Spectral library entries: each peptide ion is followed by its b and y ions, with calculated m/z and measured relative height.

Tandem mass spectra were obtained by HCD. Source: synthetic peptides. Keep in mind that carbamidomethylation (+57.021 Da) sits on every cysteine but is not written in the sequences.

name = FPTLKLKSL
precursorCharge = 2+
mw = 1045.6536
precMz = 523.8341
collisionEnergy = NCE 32
# mz|Intensity|Annotation
450.300|100.0|y8^2
802.540|31.0|y7
219.134|20.0|y2
588.408|15.0|y5
701.492|14.0|y6
245.128|13.0|b2
899.592|11.0|y8
347.229|8.0|y3
401.773|8.0|y7^2
132.102|7.0|y1
460.313|7.0|y4
700.439|7.0|b6
458.287|6.0|b8^2
294.181|4.0|b5^2
346.176|4.0|b3
587.355|4.0|b5
414.771|3.0|b7^2
459.260|2.0|b4
351.250|1.0|y6^2

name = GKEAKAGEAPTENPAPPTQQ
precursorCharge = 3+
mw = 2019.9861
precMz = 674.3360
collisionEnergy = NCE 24
# mz|Intensity|Annotation
726.360|100.0|b15^2
570.288|41.0|y5
937.966|34.0|b19^2
642.315|19.0|b13^2
873.936|16.0|b18^2
147.076|12.0|y1
774.886|8.0|b16^2
690.841|6.0|b14^2
275.135|5.0|y2
585.293|5.0|b12^2
842.437|4.0|b9
1451.713|4.0|b15
386.203|3.0|b4
473.235|3.0|y4
738.378|3.0|y7
823.413|3.0|b17^2
186.124|2.0|b2
852.421|2.0|y8
1169.580|2.0|b12
1283.623|2.0|b13
421.722|1.0|b9^2
520.772|1.0|b11^2
771.400|1.0|b8

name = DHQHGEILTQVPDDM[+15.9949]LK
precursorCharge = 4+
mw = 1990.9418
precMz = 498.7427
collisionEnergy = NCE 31
# mz|Intensity|Annotation
734.339|100.0|y6
367.673|61.0|y6^2
409.183|52.0|b7^2
465.725|44.0|b8^2
516.249|31.0|b9^2
817.359|26.0|b7
704.275|19.0|b6
580.278|17.0|b10^2
637.286|16.0|y5
352.641|15.0|b6^2
930.443|14.0|b8
522.259|12.0|y4
147.113|5.0|y1
253.093|5.0|b2
407.232|4.0|y3
833.407|3.0|y7
1031.490|3.0|b9
260.197|2.0|y2
518.211|2.0|b4
629.812|1.0|b11^2
1159.549|1.0|b10

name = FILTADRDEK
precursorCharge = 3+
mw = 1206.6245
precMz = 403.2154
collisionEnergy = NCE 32
# mz|Intensity|Annotation
834.395|100.0|y7
733.348|83.0|y6
147.113|75.0|y1
276.155|46.0|y2
417.701|36.0|y7^2
474.243|34.0|y8^2
261.160|22.0|b2
662.310|22.0|y5
547.283|18.0|y4
367.177|10.0|y6^2
947.479|10.0|y8
196.095|3.0|y3^2
274.145|3.0|y4^2
530.785|3.0|y9^2
391.182|2.0|y3